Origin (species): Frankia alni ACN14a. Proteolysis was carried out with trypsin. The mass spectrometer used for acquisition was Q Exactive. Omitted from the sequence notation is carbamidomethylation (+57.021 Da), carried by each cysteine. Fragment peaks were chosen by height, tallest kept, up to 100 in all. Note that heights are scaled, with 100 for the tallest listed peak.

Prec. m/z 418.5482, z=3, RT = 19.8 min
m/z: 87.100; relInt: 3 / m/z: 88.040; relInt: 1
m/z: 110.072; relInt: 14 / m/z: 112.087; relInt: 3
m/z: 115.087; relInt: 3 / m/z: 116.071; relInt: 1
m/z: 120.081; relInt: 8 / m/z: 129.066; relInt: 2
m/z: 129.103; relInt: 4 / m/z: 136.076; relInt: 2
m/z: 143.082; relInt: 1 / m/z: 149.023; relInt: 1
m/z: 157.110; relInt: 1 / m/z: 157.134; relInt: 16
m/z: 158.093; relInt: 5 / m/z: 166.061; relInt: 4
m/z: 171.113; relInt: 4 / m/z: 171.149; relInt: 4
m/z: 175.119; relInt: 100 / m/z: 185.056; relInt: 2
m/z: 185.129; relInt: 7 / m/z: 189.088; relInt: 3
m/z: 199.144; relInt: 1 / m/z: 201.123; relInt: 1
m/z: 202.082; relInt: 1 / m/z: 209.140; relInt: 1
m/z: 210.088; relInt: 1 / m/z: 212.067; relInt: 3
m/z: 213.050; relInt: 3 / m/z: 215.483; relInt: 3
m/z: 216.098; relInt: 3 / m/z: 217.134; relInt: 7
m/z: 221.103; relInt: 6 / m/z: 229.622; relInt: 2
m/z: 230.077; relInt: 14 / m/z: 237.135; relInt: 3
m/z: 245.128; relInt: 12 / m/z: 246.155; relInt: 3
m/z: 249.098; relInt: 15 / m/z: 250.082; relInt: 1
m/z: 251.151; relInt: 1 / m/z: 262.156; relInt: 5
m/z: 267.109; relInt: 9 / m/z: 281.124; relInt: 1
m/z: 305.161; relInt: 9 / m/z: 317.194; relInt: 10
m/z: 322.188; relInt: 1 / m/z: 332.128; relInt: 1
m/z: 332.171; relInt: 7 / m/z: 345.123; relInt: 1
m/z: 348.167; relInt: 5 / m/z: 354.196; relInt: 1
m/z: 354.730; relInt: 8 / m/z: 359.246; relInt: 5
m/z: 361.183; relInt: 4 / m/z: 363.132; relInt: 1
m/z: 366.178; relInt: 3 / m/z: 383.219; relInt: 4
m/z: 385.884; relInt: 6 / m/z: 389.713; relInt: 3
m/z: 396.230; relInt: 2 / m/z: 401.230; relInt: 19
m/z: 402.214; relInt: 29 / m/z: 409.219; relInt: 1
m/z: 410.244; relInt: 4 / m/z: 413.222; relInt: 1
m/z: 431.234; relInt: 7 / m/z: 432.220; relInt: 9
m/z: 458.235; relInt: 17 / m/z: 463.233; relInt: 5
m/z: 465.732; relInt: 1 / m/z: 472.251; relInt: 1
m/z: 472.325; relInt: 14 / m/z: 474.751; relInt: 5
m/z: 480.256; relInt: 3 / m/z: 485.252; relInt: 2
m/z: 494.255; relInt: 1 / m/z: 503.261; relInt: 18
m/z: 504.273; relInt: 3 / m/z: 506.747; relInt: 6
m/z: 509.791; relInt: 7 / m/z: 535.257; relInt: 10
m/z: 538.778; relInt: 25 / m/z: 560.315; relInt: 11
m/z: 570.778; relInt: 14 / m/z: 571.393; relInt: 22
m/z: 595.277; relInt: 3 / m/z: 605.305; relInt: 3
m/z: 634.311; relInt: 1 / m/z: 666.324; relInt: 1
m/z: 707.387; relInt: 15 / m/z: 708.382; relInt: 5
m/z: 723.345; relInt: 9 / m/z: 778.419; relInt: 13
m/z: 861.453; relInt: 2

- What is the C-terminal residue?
  Arginine (R)

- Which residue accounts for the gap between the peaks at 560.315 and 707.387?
  gap=147.072; residue=phenylalanine (F); residue mass=147.068

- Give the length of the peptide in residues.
  12 residues.

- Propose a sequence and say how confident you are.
  IAGSM(ox)AFKDAAR, 99%

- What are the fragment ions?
  175.119 y1, 246.155 y2, 317.194 y3, 432.220 y4, 560.315 y5, 707.387 y6, 354.196 y6++, 778.419 y7, 389.713 y7++, 463.233 y8++, 506.747 y9++, 535.257 y10++, 570.778 y11++, 185.129 b2, 157.110 y1-H2O, 158.093 y1-NH3, 861.453 y8-CH4SO, 431.234 y8-CH4SO++, 474.751 y9-CH4SO++, 503.261 y10-CH4SO++, 538.778 y11-CH4SO++, 157.134 a2, 216.098 internal-AGS, 363.132 internal-AGSM(ox), 88.040 imm(D), 112.087 imm(R-NH3), 120.081 imm(F)

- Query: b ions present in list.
  b2.